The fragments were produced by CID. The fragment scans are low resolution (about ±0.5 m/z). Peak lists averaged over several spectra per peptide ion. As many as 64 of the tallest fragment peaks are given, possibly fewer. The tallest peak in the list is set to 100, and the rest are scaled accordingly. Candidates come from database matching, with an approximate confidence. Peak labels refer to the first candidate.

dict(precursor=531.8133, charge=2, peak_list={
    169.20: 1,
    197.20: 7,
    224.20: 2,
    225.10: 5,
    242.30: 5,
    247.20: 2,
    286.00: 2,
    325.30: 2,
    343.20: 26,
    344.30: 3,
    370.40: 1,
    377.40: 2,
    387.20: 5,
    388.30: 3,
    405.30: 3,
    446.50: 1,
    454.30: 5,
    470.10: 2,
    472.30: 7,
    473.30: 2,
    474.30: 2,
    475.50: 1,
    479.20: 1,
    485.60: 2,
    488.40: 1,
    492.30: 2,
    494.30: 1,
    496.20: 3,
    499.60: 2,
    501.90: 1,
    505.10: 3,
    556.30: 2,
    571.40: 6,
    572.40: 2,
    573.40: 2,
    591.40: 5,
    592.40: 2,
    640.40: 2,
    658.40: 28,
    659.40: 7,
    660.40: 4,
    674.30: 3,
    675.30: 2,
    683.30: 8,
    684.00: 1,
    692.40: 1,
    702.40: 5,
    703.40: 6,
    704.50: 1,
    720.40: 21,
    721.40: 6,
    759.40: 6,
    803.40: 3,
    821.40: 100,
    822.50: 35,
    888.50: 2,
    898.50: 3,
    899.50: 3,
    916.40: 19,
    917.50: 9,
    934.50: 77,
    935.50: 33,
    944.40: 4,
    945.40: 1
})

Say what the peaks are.
b(2)-H2O+ (224.20) | b(2)-NH3+ (225.10) | b(2)+ (242.30) | y(3)+ (343.20) | b(3)-H2O+ (387.20) | b(3)+ (405.30) | y(4)-H2O+ (454.30) | y(4)+ (472.30) | y(4)+ isotope (473.30) | b(4)-H2O+ (474.30) | b(4)+ (492.30) | y(5)+ (571.40) | y(5)+ isotope (572.40) | b(5)-H2O+ (573.40) | b(5)+ (591.40) | b(5)+ isotope (592.40) | y(6)+ (658.40) | y(6)+ isotope (659.40) | b(6)-H2O+ (702.40) | b(6)-NH3+ (703.40) | b(6)-NH3+ isotope (704.50) | b(6)+ (720.40) | b(6)+ isotope (721.40) | y(7)-H2O+ (803.40) | y(7)+ (821.40) | y(7)+ isotope (822.50) | b(8)-H2O+ (898.50) | b(8)+ (916.40) | y(8)+ (934.50) | y(8)+ isotope (935.50)

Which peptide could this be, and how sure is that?
KLYSVEPVK [confident, 99%]

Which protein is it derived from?
Large ribosomal subunit protein uL23A (rpl2501, Q10330), residues 100 to 108.

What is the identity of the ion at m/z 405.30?
m/z 405.30 is identified as b(3)+, representing the first 3 residues (KLY), charge 1+.

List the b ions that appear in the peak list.
b2, b3, b4, b5, b6 and b8.

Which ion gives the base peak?
The peak at m/z 821.40 comes from y(7)+, that is, the last 7 residues (YSVEPVK), charge 1+.